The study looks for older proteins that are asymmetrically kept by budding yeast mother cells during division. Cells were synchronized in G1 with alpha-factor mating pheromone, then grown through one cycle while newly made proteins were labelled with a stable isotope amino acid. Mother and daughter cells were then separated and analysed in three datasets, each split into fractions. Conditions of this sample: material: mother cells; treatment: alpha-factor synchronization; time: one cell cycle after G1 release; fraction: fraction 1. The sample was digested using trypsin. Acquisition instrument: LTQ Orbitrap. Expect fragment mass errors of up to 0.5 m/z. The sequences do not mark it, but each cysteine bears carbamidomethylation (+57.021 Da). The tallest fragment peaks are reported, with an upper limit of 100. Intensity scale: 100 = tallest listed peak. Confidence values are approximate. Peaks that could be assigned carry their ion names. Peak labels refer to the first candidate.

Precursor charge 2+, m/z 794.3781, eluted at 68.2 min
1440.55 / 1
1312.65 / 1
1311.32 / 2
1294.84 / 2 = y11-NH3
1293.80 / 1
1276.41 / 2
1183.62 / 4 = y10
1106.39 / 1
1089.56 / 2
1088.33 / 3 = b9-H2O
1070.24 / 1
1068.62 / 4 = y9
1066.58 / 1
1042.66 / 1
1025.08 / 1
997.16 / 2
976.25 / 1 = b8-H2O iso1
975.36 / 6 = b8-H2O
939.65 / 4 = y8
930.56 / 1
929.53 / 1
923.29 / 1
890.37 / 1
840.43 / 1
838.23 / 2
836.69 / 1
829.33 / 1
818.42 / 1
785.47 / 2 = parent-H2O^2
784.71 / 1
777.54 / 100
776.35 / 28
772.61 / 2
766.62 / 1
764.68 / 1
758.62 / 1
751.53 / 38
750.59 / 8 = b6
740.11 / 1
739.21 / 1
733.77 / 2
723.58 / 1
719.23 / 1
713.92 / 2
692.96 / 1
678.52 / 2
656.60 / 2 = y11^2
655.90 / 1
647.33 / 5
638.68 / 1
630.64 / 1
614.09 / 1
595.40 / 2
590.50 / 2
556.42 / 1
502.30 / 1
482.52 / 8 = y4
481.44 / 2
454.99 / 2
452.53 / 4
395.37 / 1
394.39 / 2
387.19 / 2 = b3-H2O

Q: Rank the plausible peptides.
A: EFQDETNEISLEK[Label:13C(6)]
How sure: 99%
Alternatives: nothing close

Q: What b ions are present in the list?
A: b6.

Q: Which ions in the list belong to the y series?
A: y4, y8, y9, y10 and y11.